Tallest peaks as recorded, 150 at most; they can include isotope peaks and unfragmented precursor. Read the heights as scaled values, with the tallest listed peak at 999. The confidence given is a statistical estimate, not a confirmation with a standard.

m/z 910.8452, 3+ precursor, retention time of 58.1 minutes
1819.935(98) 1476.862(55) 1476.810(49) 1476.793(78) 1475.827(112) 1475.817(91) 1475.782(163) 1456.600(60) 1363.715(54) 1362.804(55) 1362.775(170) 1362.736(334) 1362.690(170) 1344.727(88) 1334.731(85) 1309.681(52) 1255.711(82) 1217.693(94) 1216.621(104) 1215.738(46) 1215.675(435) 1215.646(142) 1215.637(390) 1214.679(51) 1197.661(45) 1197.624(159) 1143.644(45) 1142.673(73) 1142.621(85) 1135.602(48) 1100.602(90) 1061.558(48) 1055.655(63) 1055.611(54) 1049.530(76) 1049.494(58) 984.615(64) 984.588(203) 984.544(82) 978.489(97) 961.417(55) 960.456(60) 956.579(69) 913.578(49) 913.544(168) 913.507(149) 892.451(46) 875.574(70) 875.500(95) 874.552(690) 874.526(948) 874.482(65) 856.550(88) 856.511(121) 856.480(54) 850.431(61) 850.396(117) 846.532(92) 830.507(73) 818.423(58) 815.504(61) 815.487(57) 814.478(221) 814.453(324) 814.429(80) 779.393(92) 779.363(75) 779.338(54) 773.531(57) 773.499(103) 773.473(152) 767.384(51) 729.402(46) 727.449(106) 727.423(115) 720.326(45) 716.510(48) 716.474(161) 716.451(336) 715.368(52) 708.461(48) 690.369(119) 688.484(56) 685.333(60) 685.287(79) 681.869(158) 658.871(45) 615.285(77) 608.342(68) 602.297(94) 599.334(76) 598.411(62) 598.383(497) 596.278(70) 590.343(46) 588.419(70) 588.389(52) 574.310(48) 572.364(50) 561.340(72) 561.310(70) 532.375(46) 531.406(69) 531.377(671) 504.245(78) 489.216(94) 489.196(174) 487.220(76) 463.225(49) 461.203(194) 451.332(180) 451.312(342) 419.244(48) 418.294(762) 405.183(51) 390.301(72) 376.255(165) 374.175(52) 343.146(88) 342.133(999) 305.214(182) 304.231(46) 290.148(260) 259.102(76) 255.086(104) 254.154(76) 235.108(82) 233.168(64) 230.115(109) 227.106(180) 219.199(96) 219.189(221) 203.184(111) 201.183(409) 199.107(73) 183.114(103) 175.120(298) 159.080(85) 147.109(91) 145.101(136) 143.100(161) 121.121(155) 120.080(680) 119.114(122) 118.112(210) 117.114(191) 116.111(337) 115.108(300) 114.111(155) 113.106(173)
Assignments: 451.312 (y1); 598.383 (y2); 727.423 (y3); 814.453 (y4); 913.507 (y5); 984.544 (y6); 1055.611 (y7); 1142.621 (y8); 1255.711 (y9); 418.294 (b1); 531.377 (b2); 588.389 (b3); 716.451 (b4); 773.473 (b5); 874.526 (b6); 1100.602 (b8); 1215.646 (b9); 1362.736 (b10); 1475.817 (b11); 856.511 (b6-H2O); 1197.624 (b9-H2O); 1344.727 (b10-H2O); 390.301 (a1); 846.532 (a6); 489.196 (int(PEDF)); 113.106 (reporter); 114.111 (reporter); 115.108 (reporter); 116.111 (reporter); 117.114 (reporter); 118.112 (reporter); 119.114 (reporter); 121.121 (reporter); 1476.810 (b11+i)
Candidate sequences:
  (itraq8)-LIGQGTPEDFLISAAVSEFK(itraq8) | 99%
Mods: an iTRAQ 8-plex tag on the N-terminus and an iTRAQ 8-plex tag on K20 | Chemical formula: C111[13C]14H200N28[15N]2O37 | Monoisotopic mass: 2729.5101 Da | Precursor error: +1.3 ppm | Matched intensity: 36% | Bonds covered: 18 of 19

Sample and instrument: The sample was sourced from Arachis hypogaea. Proteolysis: trypsin. Instrument = TripleTOF 5600.